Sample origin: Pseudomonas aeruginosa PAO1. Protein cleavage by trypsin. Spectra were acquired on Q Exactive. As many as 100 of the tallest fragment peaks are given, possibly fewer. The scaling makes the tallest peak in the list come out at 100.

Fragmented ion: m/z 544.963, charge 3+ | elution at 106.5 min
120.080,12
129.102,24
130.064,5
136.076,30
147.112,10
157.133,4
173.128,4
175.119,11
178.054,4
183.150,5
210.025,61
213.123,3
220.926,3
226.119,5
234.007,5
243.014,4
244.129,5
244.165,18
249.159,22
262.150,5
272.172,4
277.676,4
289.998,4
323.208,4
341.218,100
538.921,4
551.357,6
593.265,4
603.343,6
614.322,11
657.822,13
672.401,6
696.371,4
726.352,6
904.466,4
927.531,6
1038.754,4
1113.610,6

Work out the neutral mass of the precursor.
With 1.00728 as the proton mass, (m/z − 1.00728) × 3 = 1631.867 Da.

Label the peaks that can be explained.
147.112 [y1], 244.165 [y2], 341.218 [y3], 551.357 [y5], 927.531 [y8], 1113.610 [y9], 129.102 [y1-H2O], 323.208 [y3-H2O], 249.159 [a2], 226.119 [int(QP)], 244.129 [int(DK)], 120.080 [imm F], 136.076 [imm Y]

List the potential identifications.
- IYDKWFTQPIPPK: firm

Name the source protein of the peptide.
L-glutamate/L-aspartate-binding protein (PA1342, Q9I402), residues 263 to 275.

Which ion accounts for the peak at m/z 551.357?
Peak m/z 551.357 -> y5: the last 5 residues (PIPPK), charge 1+.

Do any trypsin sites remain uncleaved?
1 in total, after K4.